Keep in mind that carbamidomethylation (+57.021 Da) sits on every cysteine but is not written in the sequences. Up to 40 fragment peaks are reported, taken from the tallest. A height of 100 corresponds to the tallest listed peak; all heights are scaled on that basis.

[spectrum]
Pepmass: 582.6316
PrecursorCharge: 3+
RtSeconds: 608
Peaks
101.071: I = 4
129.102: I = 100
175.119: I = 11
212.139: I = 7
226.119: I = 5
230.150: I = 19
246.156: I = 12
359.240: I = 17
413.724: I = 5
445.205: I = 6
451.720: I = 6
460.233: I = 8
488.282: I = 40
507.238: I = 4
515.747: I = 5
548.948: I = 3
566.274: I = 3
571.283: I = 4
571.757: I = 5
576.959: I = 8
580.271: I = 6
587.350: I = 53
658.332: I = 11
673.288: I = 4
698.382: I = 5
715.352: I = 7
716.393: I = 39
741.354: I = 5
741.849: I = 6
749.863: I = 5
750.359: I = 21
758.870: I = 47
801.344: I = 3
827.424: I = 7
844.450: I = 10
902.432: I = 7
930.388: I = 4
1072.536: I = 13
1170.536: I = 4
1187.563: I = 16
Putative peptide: TKSNKDGGNQEVEIAR
Confidence: firm
Other contenders: -
PTMs: none
Molecular formula: C70H120N24O28
Monoisotopic mass: 1744.8704 Da
Error: +1.5 ppm
Bonds covered: 13 of 15
Organism: Homo sapiens
Observed mass: 1744.873 Da
Stretches of unproven order: G7-N9
Ion assignments:
imm. Q: 101.07
y1: 175.12
b2-18: 212.14
b2: 230.15
y2: 246.16
y3: 359.24
y7-18^2: 413.72
int(SNKD): 445.21
b9^2: 451.72
y4: 488.28
b10-17^2: 507.24
b10^2: 515.75
y15^3: 548.95
b11-17^2: 571.76
precursor-17^3: 576.96
b11^2: 580.27
y5: 587.35
y12^2: 658.33
y6-18: 698.38
y13^2: 715.35
y6: 716.39
y14-18^2: 749.86
y14-17^2: 750.36
y14^2: 758.87
y7-17: 827.42
y7: 844.45
b9: 902.43
y10: 1072.54
y11-17: 1170.54
y11: 1187.56

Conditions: Sample: Homo sapiens. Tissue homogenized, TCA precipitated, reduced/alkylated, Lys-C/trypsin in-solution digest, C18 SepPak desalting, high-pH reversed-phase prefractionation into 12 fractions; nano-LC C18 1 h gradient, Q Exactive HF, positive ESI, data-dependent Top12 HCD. Experimental condition: material: right atrium biopsy; clinical group: mitral valve regurgitation; fraction: 6. The peptides result from digestion with trypsin. Fragmentation = HCD.